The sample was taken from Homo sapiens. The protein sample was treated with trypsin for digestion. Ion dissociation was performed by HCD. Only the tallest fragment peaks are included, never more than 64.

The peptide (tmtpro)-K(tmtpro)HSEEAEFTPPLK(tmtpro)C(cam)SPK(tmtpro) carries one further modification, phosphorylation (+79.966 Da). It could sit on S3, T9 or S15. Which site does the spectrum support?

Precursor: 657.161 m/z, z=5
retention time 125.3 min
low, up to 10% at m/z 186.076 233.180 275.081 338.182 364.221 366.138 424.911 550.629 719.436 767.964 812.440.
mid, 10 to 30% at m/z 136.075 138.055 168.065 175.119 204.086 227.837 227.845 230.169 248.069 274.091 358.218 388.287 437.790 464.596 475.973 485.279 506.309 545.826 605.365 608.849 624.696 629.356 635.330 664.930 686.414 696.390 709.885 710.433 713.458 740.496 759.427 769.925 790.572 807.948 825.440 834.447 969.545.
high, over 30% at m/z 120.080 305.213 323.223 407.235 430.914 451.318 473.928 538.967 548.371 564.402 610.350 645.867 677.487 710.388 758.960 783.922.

Compatible with y8+++ at 538.967, y8++ at 807.948 and b9++ at 834.447: S15. Not compatible: T9. For b7+++ at 473.928, y8+++ at 538.967 and b7++ at 710.388, S15 gives a match and placement on S3 gives none. The modification is placed on S15, which gives (tmtpro)-K(tmtpro)HSEEAEFTPPLK(tmtpro)C(cam)S(ph)PK(tmtpro).

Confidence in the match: 99%
Annotated peaks: immonium F = 120.080, cleaved tag = 305.213, b4+++ = 364.221, b5+++ = 407.235, b6+++ = 430.914, b2++ = 437.790, y1 = 451.318, b7+++ = 473.928, y8+++ = 538.967, b4++ = 545.826, y2 = 548.371, y5-H3PO4++ = 605.365, b5++ = 610.350, b6++ = 645.867, b7++ = 710.388, y7-H3PO4++ = 710.433, PPLK(tmtpro) internal = 740.496, y8-H3PO4++ = 758.960, y7++ = 759.427, b8++ = 783.922, y8++ = 807.948, b9-H2O++ = 825.440, b9++ = 834.447